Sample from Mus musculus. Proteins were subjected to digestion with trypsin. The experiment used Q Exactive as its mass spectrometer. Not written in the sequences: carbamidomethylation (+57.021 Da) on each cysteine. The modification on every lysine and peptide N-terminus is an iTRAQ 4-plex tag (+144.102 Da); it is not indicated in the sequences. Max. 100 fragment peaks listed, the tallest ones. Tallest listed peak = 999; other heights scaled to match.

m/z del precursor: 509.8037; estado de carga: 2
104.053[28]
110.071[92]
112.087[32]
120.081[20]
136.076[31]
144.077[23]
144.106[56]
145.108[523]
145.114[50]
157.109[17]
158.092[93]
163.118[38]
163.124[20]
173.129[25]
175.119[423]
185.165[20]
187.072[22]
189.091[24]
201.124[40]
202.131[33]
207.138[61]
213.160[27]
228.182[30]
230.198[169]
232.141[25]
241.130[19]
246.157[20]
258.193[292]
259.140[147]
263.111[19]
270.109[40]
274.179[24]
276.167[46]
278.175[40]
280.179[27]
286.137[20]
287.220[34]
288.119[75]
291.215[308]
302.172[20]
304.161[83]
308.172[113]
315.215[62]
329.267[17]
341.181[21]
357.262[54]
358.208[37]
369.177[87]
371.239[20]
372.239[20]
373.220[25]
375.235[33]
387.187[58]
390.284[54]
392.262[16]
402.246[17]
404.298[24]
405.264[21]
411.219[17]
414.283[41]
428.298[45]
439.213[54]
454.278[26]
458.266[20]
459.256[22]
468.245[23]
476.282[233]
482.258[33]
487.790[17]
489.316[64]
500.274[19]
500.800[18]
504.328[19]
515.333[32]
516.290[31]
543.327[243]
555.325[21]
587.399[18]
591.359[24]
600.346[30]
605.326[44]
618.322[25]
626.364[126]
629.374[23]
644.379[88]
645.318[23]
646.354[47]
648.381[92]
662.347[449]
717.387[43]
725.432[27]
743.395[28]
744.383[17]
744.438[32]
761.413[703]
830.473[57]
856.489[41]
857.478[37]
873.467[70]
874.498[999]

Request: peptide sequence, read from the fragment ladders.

Precursor m/z = 509.8037, charge = 2+, neutral mass = 1017.593 Da.

From the C-terminus, the y series, with water plus one proton (19.018) as its origin:
y1 175.119: +156.101 = R
y2 276.167: +101.048 = T
y3 375.235: +99.068 = V
y4 476.282: +101.047 = T
y5 605.326: +129.044 = E
y6 662.347: +57.021 = G
y7 761.413: +99.066 = V
The gap from the last y ion to the whole peptide (MH+) is 257.19, which corresponds to L/I with the terminal +144.10

The b series goes from the N-terminus, and its starting value is a proton (1.007):
b1 258.193: +257.186 = L/I with the terminal +144.10
b2 357.262: +99.069 = V
b3 414.283: +57.021 = G
b4 543.327: +129.044 = E
b5 644.379: +101.052 = T
From the last b ion to the whole peptide (MH+ - H2O): 356.21 = a gap, not read here

Sequence matched: LVGETVTR (theoretical mass 1017.594 Da). The mass differences alone cannot distinguish L from I.

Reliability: 0.99
Peaks accounted for: R-NH3 immonium (112.087), whole tag (145.108), y1-H2O (157.109), y1-NH3 (158.092), TV-CO internal (173.129), y1 (175.119), GE internal (187.072), TV internal (201.124), a1 (230.198), b1 (258.193), y2-NH3 (259.140), GET-H2O internal (270.109), y2 (276.167), GET internal (288.119), TVT internal (302.172), a2 (329.267), b2 (357.262), y3-NH3 (358.208), y3 (375.235), VGET internal (387.187), b3 (414.283), y4-NH3 (459.256), y4 (476.282), precursor-H2O++ (500.800), a4 (515.333), b4 (543.327), y5 (605.326), b5-H2O (626.364), b5 (644.379), y6-NH3 (645.318), y6 (662.347), b6-H2O (725.432), y7-NH3 (744.383), y7 (761.413)